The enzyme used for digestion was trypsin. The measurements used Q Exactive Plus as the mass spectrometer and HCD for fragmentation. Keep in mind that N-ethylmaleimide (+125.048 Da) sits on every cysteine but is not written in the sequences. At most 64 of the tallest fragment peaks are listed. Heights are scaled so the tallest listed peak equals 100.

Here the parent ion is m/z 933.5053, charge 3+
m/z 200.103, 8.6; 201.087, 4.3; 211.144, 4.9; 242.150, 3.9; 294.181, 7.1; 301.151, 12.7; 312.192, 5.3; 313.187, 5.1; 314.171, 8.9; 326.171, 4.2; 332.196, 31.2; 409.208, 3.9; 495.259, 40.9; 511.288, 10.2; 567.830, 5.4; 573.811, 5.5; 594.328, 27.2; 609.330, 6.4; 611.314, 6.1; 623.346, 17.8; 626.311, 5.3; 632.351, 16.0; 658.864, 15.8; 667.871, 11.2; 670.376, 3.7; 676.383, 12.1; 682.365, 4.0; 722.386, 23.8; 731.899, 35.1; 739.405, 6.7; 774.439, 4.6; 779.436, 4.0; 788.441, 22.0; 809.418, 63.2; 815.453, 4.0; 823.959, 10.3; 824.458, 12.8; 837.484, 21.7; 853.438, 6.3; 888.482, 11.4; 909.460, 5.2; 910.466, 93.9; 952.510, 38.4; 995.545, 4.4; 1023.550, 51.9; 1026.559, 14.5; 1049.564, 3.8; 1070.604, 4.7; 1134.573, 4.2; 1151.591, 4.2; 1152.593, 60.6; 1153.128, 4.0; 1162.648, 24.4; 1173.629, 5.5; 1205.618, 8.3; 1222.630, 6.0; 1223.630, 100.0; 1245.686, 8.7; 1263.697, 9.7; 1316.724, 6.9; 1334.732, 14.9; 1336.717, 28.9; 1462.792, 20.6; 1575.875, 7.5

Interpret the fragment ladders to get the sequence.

Converting the precursor at m/z 933.5053 (3+) to neutral mass gives 2797.494 Da.

Starting from water plus a proton (19.018), the y series reads from the C-terminus:
y? 332.196: +313.178 = a gap of unknown composition
y? 495.259: +163.063 = Y
y? 594.328: +99.069 = V
y? 722.386: +128.058 = Q
y? 809.418: +87.032 = S
y? 910.466: +101.048 = T
y? 1023.550: +113.084 = L/I
y? 1152.593: +129.043 = E
y? 1223.630: +71.037 = A
y? 1336.717: +113.087 = L/I
The last y ion falls 1461.78 short of MH+, which corresponds to a gap of unknown composition

b-ion series, N-terminus onward, starting at 1.007 (a proton):
b? 611.314: +610.307 = a gap of unknown composition
b? 837.484: +226.170 = a gap consistent with L/I + L/I
b? 952.510: +115.026 = D
b? 1049.564: +97.054 = P
b? 1162.648: +113.084 = L/I
b? 1263.697: +101.049 = T
b? 1334.732: +71.035 = A
b? 1462.792: +128.060 = Q
b? 1575.875: +113.083 = L/I

These steps get as far as (610.307 Da)(226.170 Da)DPLTAQLAELTSQVY(313.178 Da), leaving the gaps open. Read L as L or I.

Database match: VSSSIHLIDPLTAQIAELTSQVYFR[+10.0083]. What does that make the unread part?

610.307 Da is VSSSIH, whose residues add up to 610.307.
226.170 Da is LI, whose residues add up to 226.168.
313.178 Da is FR[+10.0083], whose residues add up to 313.178.
The peptide's calculated mass is 2797.489 Da.

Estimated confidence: 0.99
Marked peaks: 200.103 int. AQ, 201.087 int. AE, 211.144 int. PL, 242.150 int. QI, 294.181 int. PLT-H2O, 301.151 int. TAQ, 312.192 int. PLT, 313.187 int. AQI, 314.171 int. IAE, 326.171 int. IDP, 332.196 y2, 495.259 y3, 511.288 int. PLTAQ, 594.328 y4, 611.314 b6, 623.346 b12-H2O²⁺, 632.351 b12²⁺, 658.864 b13-H2O²⁺, 667.871 b13²⁺, 722.386 y5, 731.899 b14²⁺, 779.436 b15-H2O²⁺, 788.441 b15²⁺, 809.418 y6, 815.453 b16-NH3²⁺, 823.959 b16²⁺, 824.458 b16²⁺ iso1, 837.484 b8, 888.482 b17²⁺, 910.466 y7, 952.510 b9, 995.545 b19²⁺, 1023.550 y8, 1049.564 b10, 1134.573 y9-H2O, 1152.593 y9, 1162.648 b11, 1205.618 y10-H2O, 1223.630 y10, 1245.686 b12-H2O, 1263.697 b12, 1316.724 b13-H2O, 1334.732 b13, 1336.717 y11, 1462.792 b14, 1575.875 b15